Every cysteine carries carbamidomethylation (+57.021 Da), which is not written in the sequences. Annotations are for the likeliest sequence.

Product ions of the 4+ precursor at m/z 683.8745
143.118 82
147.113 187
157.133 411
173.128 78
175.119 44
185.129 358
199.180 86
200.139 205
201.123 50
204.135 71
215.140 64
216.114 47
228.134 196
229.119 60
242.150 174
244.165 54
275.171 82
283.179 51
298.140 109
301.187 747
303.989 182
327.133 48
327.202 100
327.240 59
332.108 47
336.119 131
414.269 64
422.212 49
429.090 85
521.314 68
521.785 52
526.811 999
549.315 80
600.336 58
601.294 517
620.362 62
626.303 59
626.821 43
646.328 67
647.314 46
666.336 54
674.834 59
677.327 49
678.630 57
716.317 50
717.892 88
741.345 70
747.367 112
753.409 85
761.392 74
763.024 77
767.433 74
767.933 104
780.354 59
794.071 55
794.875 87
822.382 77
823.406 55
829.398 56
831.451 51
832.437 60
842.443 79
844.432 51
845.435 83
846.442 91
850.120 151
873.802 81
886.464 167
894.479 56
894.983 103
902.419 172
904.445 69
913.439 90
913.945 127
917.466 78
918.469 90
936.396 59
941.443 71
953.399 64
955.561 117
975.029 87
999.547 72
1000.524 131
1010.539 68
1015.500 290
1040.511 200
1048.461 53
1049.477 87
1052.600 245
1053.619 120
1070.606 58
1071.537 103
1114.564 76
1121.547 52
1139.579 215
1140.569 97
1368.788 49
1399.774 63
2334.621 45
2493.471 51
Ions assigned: [(147.113, "y1"), (157.133, "a2"), (185.129, "b2"), (242.150, "b3"), (275.171, "y2"), (327.202, "VIN internal"), (521.785, "b10 2+"), (601.294, "y5"), (674.834, "y12-NH3 2+"), (716.317, "y6"), (850.120, "y23 3+"), (873.802, "y24 3+"), (894.479, "y16 2+"), (894.983, "y16 2+ isotope"), (902.419, "y8"), (1000.524, "y18 2+"), (1015.500, "y9"), (1114.564, "y10")]
Proposed sequence: LAGLLQHPDPIVINHVISVDPNDQK 99%
Monoisotopic mass: 2731.4657 Da
Precursor error: +1.2 ppm
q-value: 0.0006
Organism: Bos taurus
Stretches of unproven order: L4-H7, P8-D9, I11-H15, S18-V19, P21-D23

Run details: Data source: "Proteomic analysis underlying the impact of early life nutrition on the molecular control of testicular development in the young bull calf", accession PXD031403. Source species: Bos taurus. The protease here was trypsin. Instrument and fragmentation method: Q Exactive, HCD.